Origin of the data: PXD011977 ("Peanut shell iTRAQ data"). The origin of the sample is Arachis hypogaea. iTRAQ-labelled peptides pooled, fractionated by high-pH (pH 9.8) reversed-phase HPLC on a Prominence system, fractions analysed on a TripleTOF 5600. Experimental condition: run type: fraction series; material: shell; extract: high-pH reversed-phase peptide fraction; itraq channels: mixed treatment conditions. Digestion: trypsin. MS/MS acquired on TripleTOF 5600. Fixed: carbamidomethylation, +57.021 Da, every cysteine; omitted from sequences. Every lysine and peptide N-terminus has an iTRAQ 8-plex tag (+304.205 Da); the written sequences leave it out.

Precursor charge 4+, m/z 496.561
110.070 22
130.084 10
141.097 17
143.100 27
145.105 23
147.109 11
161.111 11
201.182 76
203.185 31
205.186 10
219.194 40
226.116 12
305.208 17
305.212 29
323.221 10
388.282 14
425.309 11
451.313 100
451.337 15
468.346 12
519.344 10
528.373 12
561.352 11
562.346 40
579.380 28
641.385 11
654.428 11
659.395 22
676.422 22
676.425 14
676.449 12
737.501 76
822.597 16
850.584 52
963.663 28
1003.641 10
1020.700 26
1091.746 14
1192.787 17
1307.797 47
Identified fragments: 226.116 is int PQ, 305.208 is cleaved tag, 451.313 is y1, 562.346 is y2-NH3, 579.380 is y2, 659.395 is y3-NH3, 676.425 is y3, 737.501 is b1, 822.597 is a2, 850.584 is b2, 963.663 is b3, 1020.700 is b4, 1091.746 is b5, 1192.787 is b6, 1307.797 is b7
Ranked matches: {"KLIGATDPQK": "99%"}
Mods: only the fixed ones; Observed mass: 1982.215 Da